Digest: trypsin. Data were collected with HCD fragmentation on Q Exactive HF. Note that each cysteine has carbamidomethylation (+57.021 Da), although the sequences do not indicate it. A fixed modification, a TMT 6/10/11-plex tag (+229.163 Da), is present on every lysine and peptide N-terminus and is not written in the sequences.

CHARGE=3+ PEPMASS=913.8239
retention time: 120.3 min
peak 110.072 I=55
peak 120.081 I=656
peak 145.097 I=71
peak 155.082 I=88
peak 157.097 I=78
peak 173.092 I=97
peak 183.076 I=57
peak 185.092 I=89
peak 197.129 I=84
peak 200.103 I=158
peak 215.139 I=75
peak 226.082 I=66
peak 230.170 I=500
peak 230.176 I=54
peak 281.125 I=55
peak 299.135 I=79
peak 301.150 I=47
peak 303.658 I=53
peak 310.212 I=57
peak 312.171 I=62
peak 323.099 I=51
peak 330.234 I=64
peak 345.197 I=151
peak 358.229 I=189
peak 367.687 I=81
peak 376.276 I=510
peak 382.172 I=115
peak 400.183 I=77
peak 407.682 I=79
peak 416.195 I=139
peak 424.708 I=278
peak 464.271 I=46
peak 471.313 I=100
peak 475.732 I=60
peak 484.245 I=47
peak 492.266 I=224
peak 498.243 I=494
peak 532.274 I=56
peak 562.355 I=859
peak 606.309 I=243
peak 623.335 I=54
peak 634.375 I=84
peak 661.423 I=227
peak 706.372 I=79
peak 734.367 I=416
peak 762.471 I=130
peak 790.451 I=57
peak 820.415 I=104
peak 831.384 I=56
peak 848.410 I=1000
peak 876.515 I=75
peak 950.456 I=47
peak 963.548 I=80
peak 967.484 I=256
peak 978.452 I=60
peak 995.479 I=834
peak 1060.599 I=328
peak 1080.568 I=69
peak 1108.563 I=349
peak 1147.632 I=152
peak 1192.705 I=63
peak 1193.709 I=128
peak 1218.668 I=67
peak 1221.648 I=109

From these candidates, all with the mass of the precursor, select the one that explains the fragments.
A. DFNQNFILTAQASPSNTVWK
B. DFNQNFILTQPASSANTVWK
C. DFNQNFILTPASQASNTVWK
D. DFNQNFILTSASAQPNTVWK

The answer is A, DFNQNFILTAQASPSNTVWK. Compare the matched b and y ions: 17 for A, 13 for B, 14 for C and 13 for D.

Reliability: 99%
Peak annotations: 120.081 (Imm-F), 145.097 (int TA-CO), 155.082 (int TA-H2O), 157.097 (int SP-CO), 173.092 (int TA), 185.092 (int SP), 197.129 (int LT-H2O), 200.103 (int AQ), 215.139 (int LT), 230.170 (cleaved tag), 281.125 (int PSN-H2O), 299.135 (int PSN), 301.150 (int TAQ), 345.197 (b1), 376.276 (y1), 400.183 (int PSNT), 464.271 (a2), 492.266 (b2), 562.355 (y2), 606.309 (b3), 661.423 (y3), 706.372 (a4), 734.367 (b4), 762.471 (y4), 820.415 (a5), 831.384 (b5-NH3), 848.410 (b5), 876.515 (y5), 963.548 (y6), 967.484 (a6), 978.452 (b6-NH3), 995.479 (b6), 1060.599 (y7), 1080.568 (a7), 1108.563 (b7), 1147.632 (y8), 1218.668 (y9), 1221.648 (b8)